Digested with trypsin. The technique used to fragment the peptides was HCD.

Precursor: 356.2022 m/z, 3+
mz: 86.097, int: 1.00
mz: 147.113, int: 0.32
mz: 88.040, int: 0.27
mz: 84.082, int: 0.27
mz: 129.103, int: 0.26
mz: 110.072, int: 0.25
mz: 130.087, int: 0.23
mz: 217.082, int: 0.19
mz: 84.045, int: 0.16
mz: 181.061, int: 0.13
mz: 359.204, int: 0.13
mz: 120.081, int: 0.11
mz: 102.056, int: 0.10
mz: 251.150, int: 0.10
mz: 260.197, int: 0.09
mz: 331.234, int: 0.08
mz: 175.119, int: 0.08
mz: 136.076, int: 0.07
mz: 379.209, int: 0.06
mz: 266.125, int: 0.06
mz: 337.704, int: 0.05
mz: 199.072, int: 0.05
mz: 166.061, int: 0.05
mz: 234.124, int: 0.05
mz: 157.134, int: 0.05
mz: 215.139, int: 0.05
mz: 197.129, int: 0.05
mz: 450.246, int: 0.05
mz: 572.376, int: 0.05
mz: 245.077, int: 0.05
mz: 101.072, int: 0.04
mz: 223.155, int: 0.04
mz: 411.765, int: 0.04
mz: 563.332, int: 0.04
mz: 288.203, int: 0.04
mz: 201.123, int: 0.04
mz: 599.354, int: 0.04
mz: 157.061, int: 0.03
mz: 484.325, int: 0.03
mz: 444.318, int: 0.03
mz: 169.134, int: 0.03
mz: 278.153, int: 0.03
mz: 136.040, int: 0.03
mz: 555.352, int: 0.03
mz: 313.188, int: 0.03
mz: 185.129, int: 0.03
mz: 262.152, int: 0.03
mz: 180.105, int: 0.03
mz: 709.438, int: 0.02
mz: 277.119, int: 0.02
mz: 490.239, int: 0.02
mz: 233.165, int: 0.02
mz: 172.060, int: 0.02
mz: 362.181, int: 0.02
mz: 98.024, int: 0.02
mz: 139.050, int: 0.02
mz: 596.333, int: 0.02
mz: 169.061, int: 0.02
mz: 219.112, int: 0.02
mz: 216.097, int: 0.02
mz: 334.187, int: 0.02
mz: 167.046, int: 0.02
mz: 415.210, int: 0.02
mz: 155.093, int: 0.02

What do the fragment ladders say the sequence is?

Precursor: m/z 356.2022; charge: 3+; neutral mass: 1065.585 Da.

We read the y series from the C-terminus, starting from water plus a proton (19.018):
y1 147.113: +128.095 = K
y2 260.197: +113.084 = L/I
y3 331.234: +71.037 = A
y4 444.318: +113.084 = L/I
y5 572.376: +128.058 = Q
y6 709.438: +137.062 = H
Going from the last y ion to the whole peptide (MH+): 357.15 = a stretch of undetermined residues

That gives (357.15 Da)HQLALK; these steps do not settle the rest. Leu and Ile weigh the same, so both are written L.

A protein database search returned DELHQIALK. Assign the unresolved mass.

357.15: DEL, 357.154 by calculation
The whole peptide comes to 1065.582 Da, against 1065.585 measured.

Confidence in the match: 99%
Peak identities: 84.05 imm. E-H2O | 84.08 imm. K-NH3 | 86.10 imm. L/I | 88.04 a1 | 101.07 imm. Q | 102.06 imm. E | 110.07 imm. H | 129.10 y1-H2O | 130.09 y1-NH3 | 147.11 y1 | 157.13 int IA-CO | 185.13 int IA | 217.08 a2 | 223.16 int LH-CO | 245.08 b2 | 251.15 int LH | 260.20 y2 | 266.13 int HQ | 313.19 int QIA | 331.23 y3 | 379.21 int LHQ | 411.77 y7²⁺ | 444.32 y4 | 450.25 int HQIA | 555.35 y5-NH3 | 572.38 y5 | 709.44 y6